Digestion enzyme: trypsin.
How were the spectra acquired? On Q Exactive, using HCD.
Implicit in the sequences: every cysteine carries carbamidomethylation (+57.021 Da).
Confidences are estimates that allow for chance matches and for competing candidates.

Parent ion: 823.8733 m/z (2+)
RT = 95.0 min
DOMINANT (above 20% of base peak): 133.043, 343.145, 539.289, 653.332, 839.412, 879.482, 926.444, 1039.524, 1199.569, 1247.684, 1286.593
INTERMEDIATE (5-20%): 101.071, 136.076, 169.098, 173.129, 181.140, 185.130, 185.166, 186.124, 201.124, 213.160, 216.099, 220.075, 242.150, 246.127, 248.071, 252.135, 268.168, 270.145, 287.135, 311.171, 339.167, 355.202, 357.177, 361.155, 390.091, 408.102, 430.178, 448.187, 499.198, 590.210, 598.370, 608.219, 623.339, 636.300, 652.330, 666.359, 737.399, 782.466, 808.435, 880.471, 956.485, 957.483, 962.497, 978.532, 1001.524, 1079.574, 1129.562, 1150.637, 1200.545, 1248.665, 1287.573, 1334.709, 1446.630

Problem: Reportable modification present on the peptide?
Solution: Yes, namely a heavy SILAC label on R14.

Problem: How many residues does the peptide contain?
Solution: A total of 14 residues.

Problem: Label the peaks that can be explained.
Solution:
m/z 181.140: y1 +R(+6)
m/z 268.168: y2 +S
m/z 355.202: y3 +S
m/z 539.289: y5 +PS
m/z 653.332: y6 +N
m/z 839.412: y7 +W
m/z 926.444: y8 +S
m/z 1039.524: y9 +I
m/z 1199.569: y10 +C
m/z 1286.593: y11 +S
m/z 1446.630: y12 +C
m/z 201.124: b2 +LS
m/z 361.155: b3 +C
m/z 448.187: b4 +S
m/z 608.219: b5 +C
m/z 636.300: y6-NH3
m/z 343.145: b3-H2O
m/z 430.178: b4-H2O
m/z 590.210: b5-H2O
m/z 173.129: a2
m/z 220.075: internal SC-CO
m/z 248.071: internal SC
m/z 390.091: internal CSC-H2O
m/z 408.102: internal CSC
m/z 133.043: imm(C(cam))

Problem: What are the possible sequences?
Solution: LSCSCISWNPSSSR(+6)
Assignment confidence: 99%
Could also be: none

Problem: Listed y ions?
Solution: y1, y2, y3, y5, y6, y7, y8, y9, y10, y11 and y12.